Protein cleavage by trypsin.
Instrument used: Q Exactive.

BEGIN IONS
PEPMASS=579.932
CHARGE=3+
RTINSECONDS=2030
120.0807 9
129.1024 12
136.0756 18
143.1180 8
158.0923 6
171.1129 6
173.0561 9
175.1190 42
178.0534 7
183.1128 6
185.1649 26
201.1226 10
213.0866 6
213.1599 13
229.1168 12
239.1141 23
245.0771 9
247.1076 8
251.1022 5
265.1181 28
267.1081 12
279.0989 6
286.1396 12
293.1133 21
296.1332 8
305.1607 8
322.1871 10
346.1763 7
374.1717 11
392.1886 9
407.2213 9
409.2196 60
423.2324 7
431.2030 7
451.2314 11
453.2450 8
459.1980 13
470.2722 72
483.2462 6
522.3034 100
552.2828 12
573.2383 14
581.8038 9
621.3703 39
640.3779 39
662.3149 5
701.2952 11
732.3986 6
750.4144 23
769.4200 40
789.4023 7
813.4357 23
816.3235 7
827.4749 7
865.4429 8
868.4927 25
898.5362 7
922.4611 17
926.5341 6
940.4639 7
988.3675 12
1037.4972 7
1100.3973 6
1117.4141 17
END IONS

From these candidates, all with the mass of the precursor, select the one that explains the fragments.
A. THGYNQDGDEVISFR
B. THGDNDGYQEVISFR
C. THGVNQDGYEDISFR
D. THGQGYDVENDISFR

A.

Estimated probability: 99%
Ions assigned: 120.0807 -> F immonium, 136.0756 -> Y immonium, 158.0923 -> y1-NH3+, 173.0561 -> int DG, 175.1190 -> y1+, 183.1128 -> int IS-H2O, 185.1649 -> int VI-CO, 201.1226 -> int IS, 213.1599 -> int VI, 229.1168 -> int EV, 239.1141 -> b2+, 245.0771 -> int DE, 296.1332 -> b3+, 305.1607 -> y2-NH3+, 322.1871 -> y2+, 392.1886 -> y3-NH3+, 409.2196 -> y3+, 431.2030 -> a4+, 459.1980 -> b4+, 522.3034 -> y4+, 573.2383 -> b5+, 621.3703 -> y5+, 701.2952 -> b6+, 732.3986 -> y6-H2O+, 750.4144 -> y6+, 816.3235 -> b7+, 865.4429 -> y7+, 922.4611 -> y8+, 988.3675 -> b9+, 1037.4972 -> y9+, 1100.3973 -> b10-NH3+, 1117.4141 -> b10+
Probable second peptide in the scan: EYVEGLPPTR (2+, m/z 580.80): 293.1133 -> b2+, 470.2722 -> y4+, 640.3779 -> y6+, 769.4200 -> y7+, 868.4927 -> y8+